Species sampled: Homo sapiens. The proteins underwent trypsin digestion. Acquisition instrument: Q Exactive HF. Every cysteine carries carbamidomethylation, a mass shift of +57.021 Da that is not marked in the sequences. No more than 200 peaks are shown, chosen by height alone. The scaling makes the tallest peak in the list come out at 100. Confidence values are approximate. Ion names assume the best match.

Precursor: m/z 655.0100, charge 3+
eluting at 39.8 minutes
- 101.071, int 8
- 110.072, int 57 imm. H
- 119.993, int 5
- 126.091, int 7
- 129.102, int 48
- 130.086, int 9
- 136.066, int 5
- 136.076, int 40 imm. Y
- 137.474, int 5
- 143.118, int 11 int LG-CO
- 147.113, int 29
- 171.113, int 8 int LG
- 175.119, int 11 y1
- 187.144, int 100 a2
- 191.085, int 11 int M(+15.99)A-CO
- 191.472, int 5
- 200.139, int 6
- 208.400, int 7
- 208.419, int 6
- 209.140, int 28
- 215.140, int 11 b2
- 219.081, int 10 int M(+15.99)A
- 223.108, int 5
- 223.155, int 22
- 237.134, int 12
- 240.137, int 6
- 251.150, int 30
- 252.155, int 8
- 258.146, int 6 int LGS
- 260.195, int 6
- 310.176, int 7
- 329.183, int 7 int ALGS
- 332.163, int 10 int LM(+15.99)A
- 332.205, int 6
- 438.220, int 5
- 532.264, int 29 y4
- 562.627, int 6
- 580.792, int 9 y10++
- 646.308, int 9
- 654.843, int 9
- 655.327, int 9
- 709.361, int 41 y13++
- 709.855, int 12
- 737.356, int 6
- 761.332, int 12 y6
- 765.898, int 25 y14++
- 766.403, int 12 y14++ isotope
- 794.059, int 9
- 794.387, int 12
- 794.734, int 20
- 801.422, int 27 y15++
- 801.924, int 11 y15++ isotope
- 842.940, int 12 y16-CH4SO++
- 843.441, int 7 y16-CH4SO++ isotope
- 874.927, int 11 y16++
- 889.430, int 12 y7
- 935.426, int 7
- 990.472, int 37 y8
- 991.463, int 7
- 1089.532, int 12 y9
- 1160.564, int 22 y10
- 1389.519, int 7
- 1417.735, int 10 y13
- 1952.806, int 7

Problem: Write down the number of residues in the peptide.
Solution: 18 residues long.

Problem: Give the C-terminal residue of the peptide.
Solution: Residue: arginine (R).

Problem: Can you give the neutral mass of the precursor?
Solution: Subtract 1.00728 from the m/z and multiply the result by 3: 1962.008 Da.

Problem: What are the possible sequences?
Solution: TLM(+15.99)ALGSLAVTKNDGHYR, 0.99

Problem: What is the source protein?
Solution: Transgelin (TAGLN, Q01995), residues 129 to 146.

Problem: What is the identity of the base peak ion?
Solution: m/z 187.144 is labelled a2, which refers to the first 2 residues (TL), charge 1+, minus CO.

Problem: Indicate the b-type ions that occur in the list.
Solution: b2.

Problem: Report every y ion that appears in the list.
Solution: y1, y4, y6, y7, y8, y9, y10, y13, y14, y15 and y16.